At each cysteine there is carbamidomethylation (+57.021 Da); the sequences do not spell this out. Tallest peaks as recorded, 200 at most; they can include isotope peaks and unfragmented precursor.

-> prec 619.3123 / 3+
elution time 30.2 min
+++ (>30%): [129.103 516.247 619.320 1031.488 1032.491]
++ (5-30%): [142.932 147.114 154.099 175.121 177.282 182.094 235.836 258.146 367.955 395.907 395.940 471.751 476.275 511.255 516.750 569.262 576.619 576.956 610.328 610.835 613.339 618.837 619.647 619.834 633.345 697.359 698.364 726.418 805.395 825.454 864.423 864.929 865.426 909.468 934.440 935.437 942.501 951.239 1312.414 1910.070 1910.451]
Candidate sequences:
* KPEDNLKPEGDMEVVR	good, 90%
Calculated mass: 1854.9146 Da
Matched intensity: 56%
Cleavages seen: 7 of 15
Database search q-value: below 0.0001
Species: Trichoplusia ni
Measured neutral mass: 1854.915 Da
Annotation: y9 = 1031.488, prec^3 = 619.320, y9^2 = 516.247, y9 M+1 = 1032.491, y7 = 805.395, b6 = 697.359, y15^2 = 864.423, y8 = 934.440, b7 = 825.454, int(PEDNL) = 569.262, y5 = 633.345, y9^2 M+1 = 516.750, b6 M+1 = 698.364, y15^2 M+2 = 865.426, y8 M+1 = 935.437, y15^3 = 576.619, y15^3 M+1 = 576.956, y15^2 M+1 = 864.929, y1 = 175.121

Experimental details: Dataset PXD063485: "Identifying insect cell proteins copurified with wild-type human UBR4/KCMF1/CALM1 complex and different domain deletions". The sample derives from Trichoplusia ni. The sample: strain: High Five cells; material: purified recombinant human UBR4/KCMF1/CALM1 complex with copurified insect proteins; extract: HisTrap affinity and size-exclusion purification. Digested with trypsin. Instrument: Orbitrap Exploris 480 (fragmentation by HCD).